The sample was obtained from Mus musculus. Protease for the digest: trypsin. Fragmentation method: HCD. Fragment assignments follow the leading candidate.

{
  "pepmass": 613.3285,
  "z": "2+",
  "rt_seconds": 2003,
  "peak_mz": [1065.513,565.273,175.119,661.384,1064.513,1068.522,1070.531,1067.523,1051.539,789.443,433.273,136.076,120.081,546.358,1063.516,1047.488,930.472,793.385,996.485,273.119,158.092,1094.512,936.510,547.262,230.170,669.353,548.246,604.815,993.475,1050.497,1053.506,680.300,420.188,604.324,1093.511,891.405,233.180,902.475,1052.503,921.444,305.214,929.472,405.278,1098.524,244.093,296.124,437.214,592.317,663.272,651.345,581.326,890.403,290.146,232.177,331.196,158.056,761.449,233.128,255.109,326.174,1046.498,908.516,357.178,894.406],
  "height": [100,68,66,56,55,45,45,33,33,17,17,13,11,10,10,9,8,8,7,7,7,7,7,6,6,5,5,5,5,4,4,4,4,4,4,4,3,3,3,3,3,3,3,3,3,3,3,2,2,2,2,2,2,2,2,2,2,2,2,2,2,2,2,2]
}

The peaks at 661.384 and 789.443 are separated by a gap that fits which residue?
Peak-to-peak difference 128.059; matches glutamine (Q), residue mass 128.059.

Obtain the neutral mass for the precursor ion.
Subtract 1.00728 from the m/z and multiply the result by 2: 1224.642 Da.

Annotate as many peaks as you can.
| m/z | ion |
|---|---|
| 175.119 | y1 +R |
| 290.146 | y2 +D |
| 437.214 | y3 +F |
| 565.273 | y4 +Q |
| 680.300 | y5 +D |
| 793.385 | y6 +L |
| 433.273 | b1 +(+304.21)-Q |
| 546.358 | b2 +L |
| 661.384 | b3 +D |
| 789.443 | b4 +Q |
| 936.510 | b5 +F |
| 1051.539 | b6 +D |
| 158.092 | y1-NH3 |
| 273.119 | y2-NH3 |
| 420.188 | y3-NH3 |
| 547.262 | y4-H2O |
| 548.246 | y4-NH3 |
| 663.272 | y5-NH3 |
| 405.278 | a1 |
| 761.449 | a4 |
| 908.516 | a5 |
| 604.324 | parent-H2O^2 |
| 604.815 | parent-NH3^2 |
| 244.093 | internal DQ |
| 357.178 | internal LDQ |
| 120.081 | Imm-F |
| 305.214 | whole tag |

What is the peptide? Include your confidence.
(+304.21)-QLDQFDR, 0.99

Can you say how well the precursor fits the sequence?
Taking 613.3284 as the calculated m/z, the error equals +0.1 ppm.

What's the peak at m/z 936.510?
The annotation at m/z 936.510 is b5, which stands for the first 5 residues (QLDQF), charge 1+.